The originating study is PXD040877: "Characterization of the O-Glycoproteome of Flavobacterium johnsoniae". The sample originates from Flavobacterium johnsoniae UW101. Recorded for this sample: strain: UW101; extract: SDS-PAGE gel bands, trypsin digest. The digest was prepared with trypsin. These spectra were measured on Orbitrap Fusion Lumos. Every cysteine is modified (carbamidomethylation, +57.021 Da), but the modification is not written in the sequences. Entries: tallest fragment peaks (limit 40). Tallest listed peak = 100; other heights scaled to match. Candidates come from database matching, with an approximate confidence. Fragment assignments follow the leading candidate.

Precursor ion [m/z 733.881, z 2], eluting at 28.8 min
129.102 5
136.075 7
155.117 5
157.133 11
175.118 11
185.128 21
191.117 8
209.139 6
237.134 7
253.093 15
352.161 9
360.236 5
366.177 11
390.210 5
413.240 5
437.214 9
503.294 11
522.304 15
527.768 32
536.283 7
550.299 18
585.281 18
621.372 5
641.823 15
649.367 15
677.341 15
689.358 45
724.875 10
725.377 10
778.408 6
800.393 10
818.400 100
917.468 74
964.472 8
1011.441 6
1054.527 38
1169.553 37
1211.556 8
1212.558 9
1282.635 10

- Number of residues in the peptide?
  13 residues in total.

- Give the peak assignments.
  175.118 -> y1 +R, 390.210 -> y3 +TN, 503.294 -> y4 +L, 689.358 -> y6 +GE, 818.400 -> y7 +E, 917.468 -> y8 +V, 1054.527 -> y9 +H, 527.768 -> y9^2, 1169.553 -> y10 +D, 585.281 -> y10^2, 1282.635 -> y11 +I, 641.823 -> y11^2, 677.341 -> y12^2 +A, 185.128 -> b2 +IA, 413.240 -> b4 +ID, 550.299 -> b5 +H, 649.367 -> b6 +V, 778.408 -> b7 +E, 964.472 -> b9 +GE, 800.393 -> y7-H2O, 157.133 -> a2, 522.304 -> a5, 621.372 -> a6, 724.875 -> precursor-H2O^2, 725.377 -> precursor-NH3^2, 209.139 -> internal HV-CO, 237.134 -> internal HV, 253.093 -> internal DH, 352.161 -> internal DHV, 366.177 -> internal IDH, 437.214 -> internal AIDH

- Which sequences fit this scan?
  IAIDHVEGELTNR - 0.99

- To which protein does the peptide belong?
  T9SS type A sorting domain-containing protein (Fjoh_3108, A5FF99), residues 139 to 151.

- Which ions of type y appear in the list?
  y1, y3, y4, y6, y7, y8, y9, y10, y11 and y12.

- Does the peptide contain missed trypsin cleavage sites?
  None present.

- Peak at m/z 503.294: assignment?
  That peak, m/z 503.294, is y4: the last 4 residues (LTNR), charge 1+.